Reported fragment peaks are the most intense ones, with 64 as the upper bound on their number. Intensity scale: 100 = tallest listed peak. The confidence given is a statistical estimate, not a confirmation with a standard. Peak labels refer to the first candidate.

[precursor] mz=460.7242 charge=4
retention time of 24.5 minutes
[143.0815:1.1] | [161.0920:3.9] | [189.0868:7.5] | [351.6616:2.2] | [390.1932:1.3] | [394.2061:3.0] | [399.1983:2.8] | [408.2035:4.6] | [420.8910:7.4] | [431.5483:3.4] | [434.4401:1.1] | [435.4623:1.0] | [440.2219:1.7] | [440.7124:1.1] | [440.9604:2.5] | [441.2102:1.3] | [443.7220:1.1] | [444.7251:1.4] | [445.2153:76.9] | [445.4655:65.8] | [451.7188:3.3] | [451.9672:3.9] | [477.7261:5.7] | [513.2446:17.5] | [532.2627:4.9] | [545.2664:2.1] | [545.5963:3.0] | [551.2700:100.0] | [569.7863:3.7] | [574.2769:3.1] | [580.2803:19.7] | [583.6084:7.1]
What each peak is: [(477.7261, "y9++"), (513.2446, "y10++"), (569.7863, "y11++"), (532.2627, "y15+++"), (551.2700, "y16+++"), (580.2803, "y17+++"), (435.4623, "y17++++"), (189.0868, "b2"), (351.6616, "b7++"), (408.2035, "b8++"), (443.7220, "b9++"), (399.1983, "b8-H2O++"), (161.0920, "a2"), (444.7251, "precursor-CH4SO++++"), (143.0815, "internal AA")]
Likeliest peptide: TSGGRNELAAM[Oxidation]GNHPSPK
Conf.: 90%
Modified residues: oxidation on M11 | Formula: C74H122N26O27S | Calculated monoisotopic mass: 1838.8693 Da | Error: -0.9 ppm | Matched intensity: 49% | Cleavages seen: 6 of 17 | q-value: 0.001 | Observed mass: 1838.868 Da | Stretches of unproven order: G4-E7, A10-K18

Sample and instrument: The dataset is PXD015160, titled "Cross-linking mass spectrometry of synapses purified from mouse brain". The sample comes from Mus musculus. The proteins had been digested by trypsin. Recorded with CID fragmentation (instrument: LTQ Orbitrap).